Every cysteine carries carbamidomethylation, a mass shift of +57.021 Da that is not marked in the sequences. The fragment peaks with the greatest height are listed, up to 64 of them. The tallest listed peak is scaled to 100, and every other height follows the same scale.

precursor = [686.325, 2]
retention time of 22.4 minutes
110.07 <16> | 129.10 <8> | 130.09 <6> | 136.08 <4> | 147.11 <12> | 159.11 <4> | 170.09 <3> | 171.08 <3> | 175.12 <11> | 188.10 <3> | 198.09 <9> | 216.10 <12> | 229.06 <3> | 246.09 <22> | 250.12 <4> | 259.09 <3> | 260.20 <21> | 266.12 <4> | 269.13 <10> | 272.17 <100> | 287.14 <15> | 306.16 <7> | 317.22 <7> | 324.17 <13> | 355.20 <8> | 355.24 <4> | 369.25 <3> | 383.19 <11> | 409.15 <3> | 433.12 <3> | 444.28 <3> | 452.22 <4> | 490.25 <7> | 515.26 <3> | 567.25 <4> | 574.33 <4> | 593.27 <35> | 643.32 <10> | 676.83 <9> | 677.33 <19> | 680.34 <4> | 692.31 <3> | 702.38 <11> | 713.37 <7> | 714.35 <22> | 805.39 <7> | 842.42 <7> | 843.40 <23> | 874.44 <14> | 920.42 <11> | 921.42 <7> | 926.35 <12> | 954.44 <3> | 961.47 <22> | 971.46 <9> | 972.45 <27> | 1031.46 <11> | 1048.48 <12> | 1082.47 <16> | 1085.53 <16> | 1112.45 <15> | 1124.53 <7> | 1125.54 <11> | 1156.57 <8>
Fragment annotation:
ion	m/z
y2	272.17
y8	972.45
y7	843.40
y6	714.35
precursor-H2O++	677.33
y9	1085.53
b10-H2O	1082.47
b3	287.14
b2	216.10
b4-NH3	383.19
y1	175.12
b3-H2O	269.13
y5	643.32
b2-H2O	198.09
y8-H2O	954.44
int. EE	259.09
y4	515.26
a2	188.10
Peptide candidates: {"QSALEEAQQN(+0.98)PR": "95%"}
Modified residues: deamidation on N10
Monoisotopic mass: 1370.6426 Da
Share of listed intensity explained: 44%
Cleavages seen: 9 of 11
Residues the ladder does not order: Q1-S2, Q9-N10

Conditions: The sample originates from Homo sapiens. Proteolysis was carried out with trypsin. Fragmentation type: HCD.